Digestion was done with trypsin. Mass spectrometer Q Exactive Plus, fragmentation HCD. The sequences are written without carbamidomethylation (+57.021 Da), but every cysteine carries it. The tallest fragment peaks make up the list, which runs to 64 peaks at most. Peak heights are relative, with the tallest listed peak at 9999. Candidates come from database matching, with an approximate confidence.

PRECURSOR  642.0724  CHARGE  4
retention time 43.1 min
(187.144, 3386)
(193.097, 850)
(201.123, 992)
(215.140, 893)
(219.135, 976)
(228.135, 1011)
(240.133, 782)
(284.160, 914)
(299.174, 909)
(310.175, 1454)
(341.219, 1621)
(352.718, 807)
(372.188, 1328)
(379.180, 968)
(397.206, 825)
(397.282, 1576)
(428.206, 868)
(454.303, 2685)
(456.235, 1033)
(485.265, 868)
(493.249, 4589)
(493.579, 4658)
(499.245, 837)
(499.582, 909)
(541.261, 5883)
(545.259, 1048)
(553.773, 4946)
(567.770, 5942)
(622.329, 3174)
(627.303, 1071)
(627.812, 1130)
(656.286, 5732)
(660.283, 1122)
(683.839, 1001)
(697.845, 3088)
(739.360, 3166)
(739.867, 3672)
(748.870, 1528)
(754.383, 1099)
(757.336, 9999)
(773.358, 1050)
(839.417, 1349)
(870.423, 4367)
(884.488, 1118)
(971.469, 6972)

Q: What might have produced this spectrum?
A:
1) KQDIHPDYHFITVTLTDGSSYK, almost certain

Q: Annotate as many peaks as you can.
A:
- 187.14: int(IT-CO)
- 201.12: int(TV)
- 215.14: int(IT)
- 240.13: b2-NH3
- 310.18: y2
- 372.19: b3
- 397.21: y3
- 485.27: b4
- 499.25: b8^2
- 541.26: y5
- 567.77: b9^2
- 622.33: b5
- 656.29: y6
- 697.85: b11^2
- 739.36: b12-H2O^2
- 739.87: b12-H2O^2+i
- 757.34: y7
- 773.36: int(PDYHFI)
- 839.42: b14-H2O^2
- 870.42: y8
- 971.47: y9

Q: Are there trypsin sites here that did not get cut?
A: It contains 1, located after K1.

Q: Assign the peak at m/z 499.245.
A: At m/z 499.245: b8^2, corresponding to the first 8 residues (KQDIHPDY), charge 2+.